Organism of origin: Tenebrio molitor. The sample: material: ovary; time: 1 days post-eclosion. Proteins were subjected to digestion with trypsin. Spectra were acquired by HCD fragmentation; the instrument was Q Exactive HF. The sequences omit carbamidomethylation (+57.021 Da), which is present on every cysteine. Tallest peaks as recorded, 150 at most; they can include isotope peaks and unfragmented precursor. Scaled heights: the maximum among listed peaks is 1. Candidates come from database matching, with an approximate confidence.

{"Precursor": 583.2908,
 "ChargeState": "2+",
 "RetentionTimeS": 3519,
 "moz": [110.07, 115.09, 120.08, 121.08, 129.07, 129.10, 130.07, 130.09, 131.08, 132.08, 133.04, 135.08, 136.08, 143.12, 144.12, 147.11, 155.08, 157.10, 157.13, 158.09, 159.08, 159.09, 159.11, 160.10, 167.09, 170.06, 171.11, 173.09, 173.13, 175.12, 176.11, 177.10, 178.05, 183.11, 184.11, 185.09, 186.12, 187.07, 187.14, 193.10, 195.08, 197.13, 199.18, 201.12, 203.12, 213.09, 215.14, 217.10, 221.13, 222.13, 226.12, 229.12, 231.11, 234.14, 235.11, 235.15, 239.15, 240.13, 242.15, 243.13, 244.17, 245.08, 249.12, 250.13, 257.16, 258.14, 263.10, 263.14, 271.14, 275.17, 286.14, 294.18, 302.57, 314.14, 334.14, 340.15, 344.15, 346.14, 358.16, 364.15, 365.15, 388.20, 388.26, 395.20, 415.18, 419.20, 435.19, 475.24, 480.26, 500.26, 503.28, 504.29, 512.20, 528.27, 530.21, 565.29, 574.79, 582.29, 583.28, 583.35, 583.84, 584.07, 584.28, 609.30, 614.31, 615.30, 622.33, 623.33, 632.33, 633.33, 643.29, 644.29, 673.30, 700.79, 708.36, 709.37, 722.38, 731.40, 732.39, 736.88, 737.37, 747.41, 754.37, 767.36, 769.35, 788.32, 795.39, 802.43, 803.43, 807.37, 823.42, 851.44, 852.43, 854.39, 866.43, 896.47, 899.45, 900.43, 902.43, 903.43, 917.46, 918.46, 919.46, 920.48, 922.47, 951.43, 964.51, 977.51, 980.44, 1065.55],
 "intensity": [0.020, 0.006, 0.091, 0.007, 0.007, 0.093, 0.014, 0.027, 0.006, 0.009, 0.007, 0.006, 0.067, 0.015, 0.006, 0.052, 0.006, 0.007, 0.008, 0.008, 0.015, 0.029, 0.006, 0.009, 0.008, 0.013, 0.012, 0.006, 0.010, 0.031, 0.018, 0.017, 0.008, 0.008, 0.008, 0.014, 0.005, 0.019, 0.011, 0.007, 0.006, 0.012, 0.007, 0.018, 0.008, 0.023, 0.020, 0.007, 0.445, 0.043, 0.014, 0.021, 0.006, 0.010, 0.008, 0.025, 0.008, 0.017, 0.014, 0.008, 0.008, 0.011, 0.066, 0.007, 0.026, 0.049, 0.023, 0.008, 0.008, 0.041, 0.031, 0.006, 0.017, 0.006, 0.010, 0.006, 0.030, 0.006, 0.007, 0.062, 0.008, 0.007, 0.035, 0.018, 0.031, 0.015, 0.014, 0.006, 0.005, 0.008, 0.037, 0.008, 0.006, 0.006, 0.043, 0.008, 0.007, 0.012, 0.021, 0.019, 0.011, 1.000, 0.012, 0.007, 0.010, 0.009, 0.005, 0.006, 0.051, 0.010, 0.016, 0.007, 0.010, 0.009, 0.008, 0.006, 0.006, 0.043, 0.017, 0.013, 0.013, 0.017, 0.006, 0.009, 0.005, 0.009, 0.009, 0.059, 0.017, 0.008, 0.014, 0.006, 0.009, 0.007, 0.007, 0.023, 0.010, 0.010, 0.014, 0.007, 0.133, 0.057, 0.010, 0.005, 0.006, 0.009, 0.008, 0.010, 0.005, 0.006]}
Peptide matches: {"TFDAVEDIQK": "secure"}
Error: +0.7 ppm | Protein match: Paramyosin (GEV33_012666, A0A8J6L7Z8) | Protein positions: 113-122 | Species: Tenebrio molitor | Precursor neutral mass: 1164.567 Da
Fragment annotation:
147.11  y1
275.17  y2
388.26  y3
503.28  y4
632.33  y5
731.40  y6
802.43  y7
917.46  y8
249.12  b2
364.15  b3
435.19  b4
129.10  y1-H2O
130.09  y1-NH3
257.16  y2-H2O
258.14  y2-NH3
615.30  y5-NH3
899.45  y8-H2O
900.43  y8-NH3
231.11  b2-H2O
346.14  b3-H2O
221.13  a2
143.12  int AV-CO
159.08  int DA-CO
171.11  int AV
187.07  int DA
201.12  int VE-CO
229.12  int VE
235.11  int FD-CO
242.15  int IQ
245.08  int ED
263.10  int FD
286.14  int DAV
334.14  int FDA
344.15  int VED
358.16  int EDI
415.18  int DAVE
120.08  immonium F
121.08  immonium F iso1
222.13  a2 iso1
250.13  b2 iso1
365.15  b3 iso1
504.29  y4 iso1
633.33  y5 iso1
732.39  y6 iso1
803.43  y7 iso1
918.46  y8 iso1
919.46  y8 iso2